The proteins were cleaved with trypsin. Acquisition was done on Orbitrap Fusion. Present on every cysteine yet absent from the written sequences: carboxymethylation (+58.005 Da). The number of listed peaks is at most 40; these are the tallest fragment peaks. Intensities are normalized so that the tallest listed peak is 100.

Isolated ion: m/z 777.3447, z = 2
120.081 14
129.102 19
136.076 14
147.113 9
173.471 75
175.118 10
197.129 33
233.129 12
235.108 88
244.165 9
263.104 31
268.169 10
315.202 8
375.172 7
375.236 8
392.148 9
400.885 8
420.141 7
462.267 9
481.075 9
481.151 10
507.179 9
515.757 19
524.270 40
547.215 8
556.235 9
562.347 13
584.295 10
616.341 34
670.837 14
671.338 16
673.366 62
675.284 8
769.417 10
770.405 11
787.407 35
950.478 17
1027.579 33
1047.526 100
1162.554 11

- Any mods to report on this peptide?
  No modifications to list.

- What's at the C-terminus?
  Residue: arginine (R).

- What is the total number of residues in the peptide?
  A total of 14 residues.

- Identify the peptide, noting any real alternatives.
  DFEDPYNGPGSSLR
Probability: 0.99
Alternatives: none

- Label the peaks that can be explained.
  {"175.118": "y1", "375.236": "y3", "462.267": "y4", "616.341": "y6", "673.366": "y7", "787.407": "y8", "950.478": "y9", "1047.526": "y10", "524.270": "y10++", "1162.554": "y11", "263.104": "b2", "392.148": "b3", "507.179": "b4", "515.757": "y10-NH3++", "235.108": "a2", "120.081": "Imm-F", "136.076": "Imm-Y"}

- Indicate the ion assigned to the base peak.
  The ion at m/z 1047.526 is y10, corresponding to the last 10 residues (PYNGPGSSLR), charge 1+.

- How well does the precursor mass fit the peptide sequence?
  A theoretical m/z of 777.3470 puts the error at -2.9 ppm.

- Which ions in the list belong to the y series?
  y1, y3, y4, y6, y7, y8, y9, y10 and y11.